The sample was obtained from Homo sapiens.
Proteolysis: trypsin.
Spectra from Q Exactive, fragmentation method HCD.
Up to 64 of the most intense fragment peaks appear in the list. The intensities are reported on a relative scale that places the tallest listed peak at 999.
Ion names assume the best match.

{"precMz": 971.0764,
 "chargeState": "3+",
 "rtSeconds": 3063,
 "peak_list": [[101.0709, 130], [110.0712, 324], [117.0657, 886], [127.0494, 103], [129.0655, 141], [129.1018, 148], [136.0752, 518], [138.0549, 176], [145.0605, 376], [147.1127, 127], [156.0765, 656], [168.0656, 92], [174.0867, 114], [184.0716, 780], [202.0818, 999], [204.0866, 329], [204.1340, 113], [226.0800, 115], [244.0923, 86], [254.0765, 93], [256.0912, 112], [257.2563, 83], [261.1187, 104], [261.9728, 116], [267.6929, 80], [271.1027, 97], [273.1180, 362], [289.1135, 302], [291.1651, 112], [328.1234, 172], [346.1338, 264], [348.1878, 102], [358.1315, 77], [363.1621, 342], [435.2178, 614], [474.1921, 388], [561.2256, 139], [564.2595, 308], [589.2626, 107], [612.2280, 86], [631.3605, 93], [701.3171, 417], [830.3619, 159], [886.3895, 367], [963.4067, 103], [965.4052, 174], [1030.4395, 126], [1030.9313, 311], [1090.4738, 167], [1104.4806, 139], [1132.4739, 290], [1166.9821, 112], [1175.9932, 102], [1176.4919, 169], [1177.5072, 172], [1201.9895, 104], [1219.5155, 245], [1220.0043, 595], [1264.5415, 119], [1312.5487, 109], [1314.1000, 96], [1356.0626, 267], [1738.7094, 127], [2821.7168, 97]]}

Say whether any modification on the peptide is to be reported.
Yes. Modification(s): carbamidomethylation on the N-terminus.

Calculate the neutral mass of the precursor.
It comes to 2910.207 Da, via (m/z − 1.00728) × 3.

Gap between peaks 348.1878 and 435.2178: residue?
They sit 87.0300 apart, and that matches serine (S) (residue mass 87.0320).

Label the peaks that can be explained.
ion	m/z
y1	147.1127
y2	204.1340
y3	291.1651
y4	348.1878
y5	435.2178
y6	564.2595
y7	701.3171
y9	886.3895
y11	1090.4738
y12	1177.5072
y12++	589.2626
y13	1264.5415
y22++	1030.4395
y24++	1132.4739
y25++	1175.9932
y26++	1219.5155
b1	145.0605
b2	202.0818
b3	289.1135
b4	346.1338
b5	474.1921
b6	561.2256
y1-H2O	129.1018
y25-H2O++	1166.9821
b2-H2O	184.0716
b3-H2O	271.1027
b4-H2O	328.1234
a1	117.0657
a2	174.0867
a3	261.1187
prec-NH3+++	965.4052
internal SGQ	273.1180
imm. Q	101.0709
imm. H	110.0712
y25++ isotope	1176.4919

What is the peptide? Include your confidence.
[Carbamidomethyl]-SGSGQSSGFGQHGSGSGQSSGFGQHESGSGK
P(correct): 90%
Alternatives: nothing close

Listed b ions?
b1, b2, b3, b4, b5 and b6.

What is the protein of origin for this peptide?
Filaggrin-2 (FLG2, Q5D862), residues 953 to 983.

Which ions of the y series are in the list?
y1, y2, y3, y4, y5, y6, y7, y9, y11, y12, y13, y22, y24, y25 and y26.

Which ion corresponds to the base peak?
The ion at m/z 202.0818 is b2, corresponding to the first 2 residues (SG), charge 1+.